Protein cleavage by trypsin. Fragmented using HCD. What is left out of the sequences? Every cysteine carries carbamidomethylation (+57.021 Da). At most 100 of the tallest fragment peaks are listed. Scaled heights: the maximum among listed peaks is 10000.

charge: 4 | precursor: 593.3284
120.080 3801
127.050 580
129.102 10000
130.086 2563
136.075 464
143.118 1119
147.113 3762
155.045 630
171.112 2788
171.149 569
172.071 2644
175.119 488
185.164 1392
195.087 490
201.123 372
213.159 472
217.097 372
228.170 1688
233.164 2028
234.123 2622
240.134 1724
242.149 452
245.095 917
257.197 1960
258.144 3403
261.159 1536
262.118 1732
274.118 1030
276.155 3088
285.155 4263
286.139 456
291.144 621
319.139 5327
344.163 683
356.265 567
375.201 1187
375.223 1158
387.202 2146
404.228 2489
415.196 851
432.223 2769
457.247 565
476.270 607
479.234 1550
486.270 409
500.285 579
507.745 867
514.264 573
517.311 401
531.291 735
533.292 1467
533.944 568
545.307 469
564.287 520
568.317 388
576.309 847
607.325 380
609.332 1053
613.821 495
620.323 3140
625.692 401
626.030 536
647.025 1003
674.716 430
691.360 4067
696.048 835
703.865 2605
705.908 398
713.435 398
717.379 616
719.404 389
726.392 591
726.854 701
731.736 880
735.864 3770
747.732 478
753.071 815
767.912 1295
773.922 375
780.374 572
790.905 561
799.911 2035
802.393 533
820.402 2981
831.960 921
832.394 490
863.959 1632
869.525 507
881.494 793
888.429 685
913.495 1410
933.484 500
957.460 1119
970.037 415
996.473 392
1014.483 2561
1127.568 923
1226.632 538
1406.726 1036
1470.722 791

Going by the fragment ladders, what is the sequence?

Charge 4+ and m/z 593.3284 put the neutral mass of the precursor at 2369.284 Da.

From the C-terminus, the y series, with water plus one proton (19.018) as its origin:
y1 147.113: +128.095 = K
y2 276.155: +129.042 = E
y3 375.223: +99.068 = V
y4 476.270: +101.047 = T
y5 533.292: +57.022 = G
y6 620.323: +87.031 = S
y7 691.360: +71.037 = A
y8 820.402: +129.042 = E
y9 957.460: +137.058 = H
y10 1014.483: +57.023 = G
y11 1127.568: +113.085 = L/I
y12 1226.632: +99.064 = V
y14 1470.722: +244.090 = possibly M(+15.99) + P
Taking the last y ion from MH+ leaves 899.57 = residues not identified by this step

b ions: N-terminus first, starting mass one proton (1.007):
b2 171.112: +170.105 = possibly A + V, or G + L/I
b3 285.155: +114.043 = N
b4 432.223: +147.068 = F
b5 545.307: +113.084 = L/I

Joining the ladders at b 545.307 and y 1470.722: 355.27 = residues not identified by this step

These singly charged ions give only part of the sequence: {170.105}NFL{355.27}{244.090}VLGHEASGTVEK. Read L as L or I.

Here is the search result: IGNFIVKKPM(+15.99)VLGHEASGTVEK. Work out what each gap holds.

170.105: IG, 170.106 by calculation
355.27: VKK, 355.258 by calculation
244.090: PM(+15.99), 244.088 by calculation
The whole peptide comes to 2369.278 Da, against 2369.284 measured.

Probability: 0.99
What each peak is: [(120.080, "imm F"), (129.102, "y1-H2O"), (130.086, "y1-NH3"), (143.118, "a2"), (147.113, "y1"), (171.112, "b2"), (172.071, "int. GN"), (185.164, "int. IV-CO"), (195.087, "int. GH"), (201.123, "int. TV"), (213.159, "int. IV"), (228.170, "int. VK"), (233.164, "int. FI-CO"), (234.123, "int. NF-CO"), (245.095, "int. PM(+15.99)"), (257.197, "int. KK"), (258.144, "y2-H2O"), (261.159, "int. FI"), (262.118, "int. NF"), (276.155, "y2"), (285.155, "b3"), (319.139, "int. GNF"), (344.163, "int. PM(+15.99)V"), (356.265, "int. VKK"), (375.201, "int. NFI"), (375.223, "y3"), (404.228, "a4"), (415.196, "b4-NH3"), (432.223, "b4"), (457.247, "int. PM(+15.99)VL"), (476.270, "y4"), (479.234, "y9 2+"), (507.745, "y10 2+"), (517.311, "a5"), (533.292, "y5"), (545.307, "b5"), (564.287, "y11 2+"), (576.309, "y16 3+"), (609.332, "y17 3+"), (613.821, "y12 2+"), (620.323, "y6"), (647.025, "y18 3+"), (691.360, "y7"), (696.048, "y19 3+"), (703.865, "y14-CH4SO 2+"), (726.854, "y14-H2O 2+"), (735.864, "y14 2+"), (753.071, "y21 3+"), (767.912, "y15-CH4SO 2+"), (790.905, "y15-H2O 2+"), (799.911, "y15 2+"), (802.393, "y8-H2O"), (820.402, "y8"), (831.960, "b15-NH3 2+"), (863.959, "y16 2+"), (881.494, "y17-CH4SO 2+"), (913.495, "y17 2+"), (957.460, "y9"), (970.037, "y18 2+"), (996.473, "y10-H2O"), (1014.483, "y10"), (1127.568, "y11"), (1226.632, "y12"), (1406.726, "y14-CH4SO"), (1470.722, "y14")]